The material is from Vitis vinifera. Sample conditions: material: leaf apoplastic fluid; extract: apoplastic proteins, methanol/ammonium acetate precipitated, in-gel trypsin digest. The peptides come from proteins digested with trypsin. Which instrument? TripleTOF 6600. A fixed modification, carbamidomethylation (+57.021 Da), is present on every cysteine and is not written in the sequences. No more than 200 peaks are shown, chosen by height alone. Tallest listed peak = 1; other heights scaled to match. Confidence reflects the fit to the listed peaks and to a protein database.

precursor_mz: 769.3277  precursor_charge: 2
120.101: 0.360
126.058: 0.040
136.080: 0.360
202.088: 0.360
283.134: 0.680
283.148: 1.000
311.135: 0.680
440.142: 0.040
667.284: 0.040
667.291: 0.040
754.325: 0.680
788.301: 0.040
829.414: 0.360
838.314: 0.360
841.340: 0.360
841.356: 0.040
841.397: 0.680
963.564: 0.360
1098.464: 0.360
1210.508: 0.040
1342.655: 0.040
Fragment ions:
* 667.291 = y6
* 754.325 = y7 +S
* 841.356 = y8 +S
* 1098.464 = y10 +EQ
* 311.135 = b2 +YF
First choice: YFEEQSSNYEGGK, good, 90%
Molecular formula: C67H92N16O26 | Precursor error: +2.6 ppm